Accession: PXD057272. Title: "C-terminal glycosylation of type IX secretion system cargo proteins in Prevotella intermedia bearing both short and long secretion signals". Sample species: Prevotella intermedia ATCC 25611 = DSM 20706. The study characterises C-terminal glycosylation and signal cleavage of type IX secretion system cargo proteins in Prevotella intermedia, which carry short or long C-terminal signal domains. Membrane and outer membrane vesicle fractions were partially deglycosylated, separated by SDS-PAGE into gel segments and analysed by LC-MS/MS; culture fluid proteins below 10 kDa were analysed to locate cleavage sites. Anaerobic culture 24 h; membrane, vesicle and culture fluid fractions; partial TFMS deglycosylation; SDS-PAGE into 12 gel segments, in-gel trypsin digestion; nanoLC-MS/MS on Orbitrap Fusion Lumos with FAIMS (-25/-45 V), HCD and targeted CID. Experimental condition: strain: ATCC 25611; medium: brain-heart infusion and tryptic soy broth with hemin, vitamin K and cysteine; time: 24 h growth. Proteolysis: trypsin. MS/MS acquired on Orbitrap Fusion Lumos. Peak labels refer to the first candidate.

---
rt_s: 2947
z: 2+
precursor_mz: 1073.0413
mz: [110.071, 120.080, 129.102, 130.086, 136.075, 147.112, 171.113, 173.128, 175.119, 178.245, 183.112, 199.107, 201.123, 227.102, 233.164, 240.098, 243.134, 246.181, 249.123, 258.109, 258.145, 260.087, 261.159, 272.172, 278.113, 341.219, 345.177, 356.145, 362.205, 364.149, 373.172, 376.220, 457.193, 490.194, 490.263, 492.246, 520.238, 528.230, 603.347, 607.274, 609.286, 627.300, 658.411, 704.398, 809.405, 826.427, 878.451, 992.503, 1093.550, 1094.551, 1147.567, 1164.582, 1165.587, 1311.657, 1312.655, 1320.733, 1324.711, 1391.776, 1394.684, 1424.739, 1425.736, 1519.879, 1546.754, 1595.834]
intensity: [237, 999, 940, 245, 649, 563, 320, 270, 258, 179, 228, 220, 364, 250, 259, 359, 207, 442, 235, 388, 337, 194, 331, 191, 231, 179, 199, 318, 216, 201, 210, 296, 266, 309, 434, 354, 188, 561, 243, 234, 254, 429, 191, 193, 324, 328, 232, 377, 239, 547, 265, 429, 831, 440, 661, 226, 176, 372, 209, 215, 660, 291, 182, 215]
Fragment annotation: -
Candidate: none found
Measured neutral mass: 2144.068 Da